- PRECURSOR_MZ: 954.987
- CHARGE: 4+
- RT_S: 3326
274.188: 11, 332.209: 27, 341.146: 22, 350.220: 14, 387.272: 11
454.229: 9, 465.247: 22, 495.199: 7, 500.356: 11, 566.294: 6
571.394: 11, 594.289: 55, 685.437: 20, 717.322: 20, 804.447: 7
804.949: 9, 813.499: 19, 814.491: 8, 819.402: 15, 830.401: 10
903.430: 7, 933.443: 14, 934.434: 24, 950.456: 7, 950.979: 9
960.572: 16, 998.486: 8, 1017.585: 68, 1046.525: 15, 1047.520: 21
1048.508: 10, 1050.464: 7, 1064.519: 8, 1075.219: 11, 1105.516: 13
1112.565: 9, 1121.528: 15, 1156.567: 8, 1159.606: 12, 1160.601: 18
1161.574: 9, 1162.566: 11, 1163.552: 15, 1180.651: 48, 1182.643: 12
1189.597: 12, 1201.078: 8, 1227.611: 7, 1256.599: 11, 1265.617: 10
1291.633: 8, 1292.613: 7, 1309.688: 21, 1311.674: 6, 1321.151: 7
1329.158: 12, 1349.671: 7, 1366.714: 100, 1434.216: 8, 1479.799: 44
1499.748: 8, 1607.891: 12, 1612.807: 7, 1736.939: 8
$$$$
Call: HLVDEPQN[Deamidated]LIKQNC[Carbamidomethyl]DQFEKLGEYGFQNALIVR
Estimated probability: 35%
Also possible: HLVDEPQNLIKQ[Deamidated]NC[Carbamidomethyl]DQFEKLGEYGFQNALIVR (35%); HLVDEPQNLIKQN[Deamidated]C[Carbamidomethyl]DQFEKLGEYGFQNALIVR (15%)
Species: Bos taurus
Observed mass: 3815.919 Da
Peaks accounted for for the leading candidate: 1366.714 y12; 1017.585 y9; 594.289 b5; 1180.651 y10; 1479.799 y13; 332.209 b3-H2O; 934.434 b8; 465.247 b4; 341.146 int(PQN[Deamidated]); 1047.520 b9; 1309.688 y11; 685.437 y6; 813.499 y7; 1160.601 b10; 960.572 y8; 819.402 b7; 350.220 b3; 1105.516 b18++; 1607.891 y14; 1189.597 y30+++; 1329.158 y22++; 274.188 y2; 500.356 y4; 1256.599 y21-NH3++; 571.394 y5; 387.272 y3; 1075.219 y27+++; 454.229 int(PQN[Deamidated]L); 804.949 y14++ M+1; 1201.078 y20++; 1736.939 y15; 1499.748 y25++; 1156.567 y29+++; 1349.671 y12-NH3; 804.447 y14++; 903.430 b15++; 566.294 a5

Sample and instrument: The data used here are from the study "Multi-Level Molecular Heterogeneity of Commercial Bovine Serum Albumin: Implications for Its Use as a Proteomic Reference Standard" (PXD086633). Taxonomy: Bos taurus. The sample: material: commercial serum albumin preparation; commercial source: Sigma-Aldrich; extract: reduced, carbamidomethylated, trypsin digest. enzyme=trypsin. Spectra were acquired by HCD fragmentation; the instrument was Q Exactive.